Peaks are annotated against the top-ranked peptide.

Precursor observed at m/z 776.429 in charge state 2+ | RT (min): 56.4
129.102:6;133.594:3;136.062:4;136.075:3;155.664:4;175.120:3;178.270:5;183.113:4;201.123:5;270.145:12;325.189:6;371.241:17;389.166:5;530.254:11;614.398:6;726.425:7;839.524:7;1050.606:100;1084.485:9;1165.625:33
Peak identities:
  175.120 y1
  183.113 b2-H2O
  201.123 b2
  270.145 b3-H2O
  325.189 int PNL
  371.241 y3
  389.166 int SSVD
  726.425 y6
  1050.606 y9
  1165.625 y10
Interpretation: LSSVDPNLQNIPVR
P(correct): 99%
Residues whose order the peaks leave open: L1-S2, S3-V4, P6-L8, Q9-I11, P12-V13

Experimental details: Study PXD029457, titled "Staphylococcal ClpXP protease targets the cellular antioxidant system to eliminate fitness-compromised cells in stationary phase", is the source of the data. This sample is of Staphylococcus aureus origin. The protein sample was treated with trypsin for digestion. Instrument for these spectra: Orbitrap Fusion Lumos.